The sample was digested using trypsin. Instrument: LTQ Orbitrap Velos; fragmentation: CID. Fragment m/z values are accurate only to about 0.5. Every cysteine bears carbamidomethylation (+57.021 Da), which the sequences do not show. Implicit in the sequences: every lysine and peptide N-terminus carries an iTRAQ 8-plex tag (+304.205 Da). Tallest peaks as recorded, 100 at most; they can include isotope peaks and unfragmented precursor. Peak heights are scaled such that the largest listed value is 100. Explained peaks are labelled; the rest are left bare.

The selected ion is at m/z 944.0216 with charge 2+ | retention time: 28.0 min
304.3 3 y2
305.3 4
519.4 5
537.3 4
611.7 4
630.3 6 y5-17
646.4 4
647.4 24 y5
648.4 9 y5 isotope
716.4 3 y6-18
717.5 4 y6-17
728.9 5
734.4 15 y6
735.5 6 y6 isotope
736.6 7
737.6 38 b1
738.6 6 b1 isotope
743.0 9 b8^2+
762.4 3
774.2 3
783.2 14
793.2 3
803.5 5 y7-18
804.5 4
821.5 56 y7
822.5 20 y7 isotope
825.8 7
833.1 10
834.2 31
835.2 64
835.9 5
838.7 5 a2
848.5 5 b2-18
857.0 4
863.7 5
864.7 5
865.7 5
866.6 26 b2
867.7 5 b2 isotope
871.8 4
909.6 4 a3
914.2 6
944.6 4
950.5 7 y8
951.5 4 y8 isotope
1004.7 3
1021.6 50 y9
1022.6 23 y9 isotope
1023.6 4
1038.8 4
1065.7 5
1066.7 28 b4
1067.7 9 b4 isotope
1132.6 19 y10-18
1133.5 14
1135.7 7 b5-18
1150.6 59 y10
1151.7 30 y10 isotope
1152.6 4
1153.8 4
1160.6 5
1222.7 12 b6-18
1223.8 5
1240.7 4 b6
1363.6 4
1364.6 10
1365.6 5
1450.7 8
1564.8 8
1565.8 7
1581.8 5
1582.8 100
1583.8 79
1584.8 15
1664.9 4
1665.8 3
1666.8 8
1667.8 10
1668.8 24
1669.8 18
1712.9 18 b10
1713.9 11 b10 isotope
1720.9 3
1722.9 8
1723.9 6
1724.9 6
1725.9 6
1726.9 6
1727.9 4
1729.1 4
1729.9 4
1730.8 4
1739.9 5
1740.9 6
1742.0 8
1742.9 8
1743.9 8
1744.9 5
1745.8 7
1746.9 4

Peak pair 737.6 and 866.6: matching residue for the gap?
Between the peaks lies a gap of 129.0, matching glutamate (E), for which the residue mass is 129.0.

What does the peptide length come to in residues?
Number of residues: 11.

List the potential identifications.
KEAESSPFVER - almost certain

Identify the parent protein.
Endoplasmin (Hsp90b1, Q66HD0, Rattus norvegicus), residues 547 to 557.

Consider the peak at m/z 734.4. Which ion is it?
Peak at m/z 734.4, assigned y6: the last 6 residues (SPFVER), charge 1+.